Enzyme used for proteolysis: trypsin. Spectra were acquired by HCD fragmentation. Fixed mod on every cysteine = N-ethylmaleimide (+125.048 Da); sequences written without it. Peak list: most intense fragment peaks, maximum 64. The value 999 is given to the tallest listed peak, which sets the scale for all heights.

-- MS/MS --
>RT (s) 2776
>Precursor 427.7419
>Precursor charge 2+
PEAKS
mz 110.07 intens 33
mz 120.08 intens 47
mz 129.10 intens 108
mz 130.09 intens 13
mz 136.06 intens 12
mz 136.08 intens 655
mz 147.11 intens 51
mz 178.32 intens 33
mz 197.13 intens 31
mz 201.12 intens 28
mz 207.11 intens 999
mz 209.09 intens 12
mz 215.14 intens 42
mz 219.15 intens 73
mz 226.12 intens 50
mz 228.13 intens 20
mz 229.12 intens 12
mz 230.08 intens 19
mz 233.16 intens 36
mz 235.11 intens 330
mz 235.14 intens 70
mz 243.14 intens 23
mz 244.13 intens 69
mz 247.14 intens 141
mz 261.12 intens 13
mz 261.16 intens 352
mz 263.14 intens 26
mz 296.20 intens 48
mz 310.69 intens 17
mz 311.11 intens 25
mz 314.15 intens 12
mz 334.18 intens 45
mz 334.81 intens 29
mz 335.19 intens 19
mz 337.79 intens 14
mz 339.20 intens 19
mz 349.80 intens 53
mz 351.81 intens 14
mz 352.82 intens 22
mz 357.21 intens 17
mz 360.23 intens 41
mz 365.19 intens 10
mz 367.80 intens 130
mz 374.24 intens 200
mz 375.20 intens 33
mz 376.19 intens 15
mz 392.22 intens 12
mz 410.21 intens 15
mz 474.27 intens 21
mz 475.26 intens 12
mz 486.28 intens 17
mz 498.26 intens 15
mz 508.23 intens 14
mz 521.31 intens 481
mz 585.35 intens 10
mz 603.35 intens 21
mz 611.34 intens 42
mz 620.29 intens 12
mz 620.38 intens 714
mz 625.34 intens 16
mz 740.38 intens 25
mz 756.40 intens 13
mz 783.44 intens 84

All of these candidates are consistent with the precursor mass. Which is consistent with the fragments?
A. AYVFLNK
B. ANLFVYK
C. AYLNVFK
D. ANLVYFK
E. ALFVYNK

A, i.e. AYVFLNK. Ion types: b and y; matched: 10 for A, 3 for B, 6 for C, 3 for D and 4 for E.

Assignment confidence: firm
Assignments:
| m/z | ion |
|---|---|
| 147.11 | y1+ |
| 261.16 | y2+ |
| 374.24 | y3+ |
| 521.31 | y4+ |
| 620.38 | y5+ |
| 310.69 | y5++ |
| 783.44 | y6+ |
| 392.22 | y6++ |
| 235.11 | b2+ |
| 334.18 | b3+ |
| 129.10 | y1-H2O+ |
| 130.09 | y1-NH3+ |
| 244.13 | y2-NH3+ |
| 357.21 | y3-NH3+ |
| 603.35 | y5-NH3+ |
| 207.11 | a2+ |
| 219.15 | internal VF-CO |
| 228.13 | internal LN |
| 235.14 | internal YV-CO |
| 247.14 | internal VF |
| 263.14 | internal YV |
| 360.23 | internal VFL |
| 375.20 | internal FLN |
| 410.21 | internal YVF |
| 474.27 | internal VFLN |
| 120.08 | Imm-F |
| 136.08 | Imm-Y |